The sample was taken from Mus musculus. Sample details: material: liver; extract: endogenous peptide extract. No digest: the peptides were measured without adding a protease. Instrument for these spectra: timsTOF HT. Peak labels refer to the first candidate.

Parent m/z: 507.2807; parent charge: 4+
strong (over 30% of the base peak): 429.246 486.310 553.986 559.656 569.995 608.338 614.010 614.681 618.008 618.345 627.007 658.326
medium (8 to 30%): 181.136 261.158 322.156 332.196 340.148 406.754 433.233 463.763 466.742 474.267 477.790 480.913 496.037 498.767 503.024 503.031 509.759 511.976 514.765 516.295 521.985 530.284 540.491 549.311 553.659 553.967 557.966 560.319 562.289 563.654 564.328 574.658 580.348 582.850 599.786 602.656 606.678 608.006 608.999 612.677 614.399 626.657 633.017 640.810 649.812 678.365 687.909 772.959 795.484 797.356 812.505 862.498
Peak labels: 261.158 [y2]; 322.156 [a2]; 406.754 [y7^2+]; 486.310 [y4]; 503.024 [precursor-17^4+]; 559.656 [y14^3+]; 614.010 [y15^3+]; 614.399 [y5]; 649.812 [b10-17^2+]; 658.326 [b10^2+]; 687.909 [y11^2+]; 795.484 [y7-17]; 812.505 [y7]
Rank 1: WYSSKRKYDTPKPKKN
Reliability: secure
Formula: C93H144N26O25
Monoisotopic mass: 2025.0796 Da
Precursor error: +6.9 ppm
Matched intensity: 29%
Backbone bonds with an ion: 8 of 15
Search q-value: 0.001
Neutral mass: 2025.094 Da